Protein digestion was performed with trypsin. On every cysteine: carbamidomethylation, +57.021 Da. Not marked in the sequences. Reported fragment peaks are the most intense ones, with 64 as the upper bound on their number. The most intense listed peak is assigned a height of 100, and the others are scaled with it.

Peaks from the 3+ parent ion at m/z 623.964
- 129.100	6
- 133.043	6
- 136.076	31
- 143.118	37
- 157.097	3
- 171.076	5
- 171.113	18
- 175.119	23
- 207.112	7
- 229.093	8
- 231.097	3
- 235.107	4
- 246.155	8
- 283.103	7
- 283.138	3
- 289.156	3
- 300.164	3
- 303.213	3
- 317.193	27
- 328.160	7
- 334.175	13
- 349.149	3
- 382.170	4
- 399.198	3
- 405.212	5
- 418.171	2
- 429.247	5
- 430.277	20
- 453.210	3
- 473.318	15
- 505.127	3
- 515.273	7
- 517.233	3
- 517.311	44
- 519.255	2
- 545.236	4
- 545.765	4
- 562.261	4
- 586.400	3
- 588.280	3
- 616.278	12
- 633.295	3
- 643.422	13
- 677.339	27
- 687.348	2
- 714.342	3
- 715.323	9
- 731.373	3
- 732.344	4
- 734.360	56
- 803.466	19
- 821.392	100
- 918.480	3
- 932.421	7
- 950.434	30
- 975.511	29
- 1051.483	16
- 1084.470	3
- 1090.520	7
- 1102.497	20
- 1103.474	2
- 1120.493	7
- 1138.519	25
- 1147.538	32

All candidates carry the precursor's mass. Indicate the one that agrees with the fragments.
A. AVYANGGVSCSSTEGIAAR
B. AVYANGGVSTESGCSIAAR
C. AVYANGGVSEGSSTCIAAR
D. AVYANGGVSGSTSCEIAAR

Answer B: AVYANGGVSTESGCSIAAR.

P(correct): 99%
Peak assignments: immonium C(cam) 133.043, immonium Y 136.076, a2 143.118, int(GV) 157.097, b2 171.113, y1 175.119, int(YA-CO) 207.112, int(NGG) 229.093, int(TE) 231.097, int(YA) 235.107, y2 246.155, y3-NH3 300.164, y3 317.193, int(NGGV) 328.160, b3 334.175, int(YAN) 349.149, b4 405.212, y4 430.277, y5 517.311, b5 519.255, b7-NH3 616.278, b7 633.295, y6 677.339, y7 734.360, y8 821.392, y9-H2O 932.421, y9 950.434, y10 1051.483, y11-H2O 1120.493, y11 1138.519